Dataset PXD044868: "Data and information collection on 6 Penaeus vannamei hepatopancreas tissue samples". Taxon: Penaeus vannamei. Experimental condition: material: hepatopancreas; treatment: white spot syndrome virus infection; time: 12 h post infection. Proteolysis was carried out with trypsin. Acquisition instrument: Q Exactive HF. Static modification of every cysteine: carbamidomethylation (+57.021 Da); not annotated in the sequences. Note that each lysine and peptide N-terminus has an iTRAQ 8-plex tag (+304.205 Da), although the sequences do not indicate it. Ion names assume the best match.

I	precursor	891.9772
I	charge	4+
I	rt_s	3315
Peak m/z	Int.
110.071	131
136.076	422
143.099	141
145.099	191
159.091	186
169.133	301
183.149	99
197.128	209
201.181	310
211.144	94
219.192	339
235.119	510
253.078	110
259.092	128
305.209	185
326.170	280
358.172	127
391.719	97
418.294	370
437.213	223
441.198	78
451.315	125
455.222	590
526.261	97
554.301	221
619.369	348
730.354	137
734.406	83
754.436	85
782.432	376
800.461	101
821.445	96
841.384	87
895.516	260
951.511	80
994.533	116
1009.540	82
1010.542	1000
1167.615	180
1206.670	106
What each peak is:
m/z 358.172: y3
m/z 455.222: y4
m/z 526.261: y5
m/z 730.354: y7
m/z 1167.615: y11
m/z 800.461: y12++
m/z 994.533: y15++
m/z 418.294: b1
m/z 619.369: b3
m/z 782.432: b4
m/z 895.516: b5
m/z 1010.542: b6
m/z 1206.670: b8
m/z 437.213: y4-H2O
m/z 841.384: y8-NH3
m/z 754.436: a4
m/z 169.133: internal-PV-CO
m/z 183.149: internal-PI-CO
m/z 197.128: internal-PV
m/z 211.144: internal-PI
m/z 235.119: internal-PH
m/z 259.092: internal-EE
m/z 326.170: internal-LDP
m/z 441.198: internal-DPVE
m/z 821.445: internal-SWDK
m/z 110.071: Imm-H
m/z 136.076: Imm-Y
m/z 159.091: Imm-W
m/z 305.209: whole tag
Ranking:
* LSNYLDPVEELSWDKPIVQGFAPHTT, probability 0.99
Modifications: only the fixed ones
Formula: C150[13C]14H250N38[15N]2O48
Monoisotopic mass: 3563.8762 Da
Precursor mass error: +1.0 ppm
Intensity explained: 80%
Peptide ends: one end was not made by the enzyme
Order not fixed by the main ion series: S2-N3, P7-V8, E9-L11, S12-D14, P16-Q19, G20-F21, H24-T26